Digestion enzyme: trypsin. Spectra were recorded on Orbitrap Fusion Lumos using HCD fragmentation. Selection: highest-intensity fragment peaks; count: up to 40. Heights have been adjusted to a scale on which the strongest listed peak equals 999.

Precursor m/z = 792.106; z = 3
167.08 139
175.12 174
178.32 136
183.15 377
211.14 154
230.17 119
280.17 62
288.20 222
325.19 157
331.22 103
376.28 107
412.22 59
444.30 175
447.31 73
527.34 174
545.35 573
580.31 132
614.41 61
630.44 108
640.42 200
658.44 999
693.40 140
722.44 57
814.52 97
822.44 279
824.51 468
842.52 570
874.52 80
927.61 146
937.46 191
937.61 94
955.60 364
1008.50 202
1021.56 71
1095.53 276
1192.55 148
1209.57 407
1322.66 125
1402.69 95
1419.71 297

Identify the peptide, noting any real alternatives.
- [+229.1629]-TLTLPSLPLNSADEIYELR - confident, 99%

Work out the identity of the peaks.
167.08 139 ?
175.12 174 y1
178.32 136 ?
183.15 377 internal-LP-CO
211.14 154 internal-LP
230.17 119 cleaved tag
280.17 62 ?
288.20 222 y2
325.19 157 internal-PLN
331.22 103 b1
376.28 107 ?
412.22 59 internal-PLNS
444.30 175 b2
447.31 73 ?
527.34 174 b3-H2O
545.35 573 b3
580.31 132 y4
614.41 61 ?
630.44 108 a4
640.42 200 b4-H2O
658.44 999 b4
693.40 140 y5
722.44 57 ?
814.52 97 a6
822.44 279 y6
824.51 468 b6-H2O
842.52 570 b6
874.52 80 ?
927.61 146 a7
937.46 191 y7
937.61 94 ?
955.60 364 b7
1008.50 202 y8
1021.56 71 ?
1095.53 276 y9
1192.55 148 y10-NH3
1209.57 407 y10
1322.66 125 y11
1402.69 95 y12-NH3
1419.71 297 y12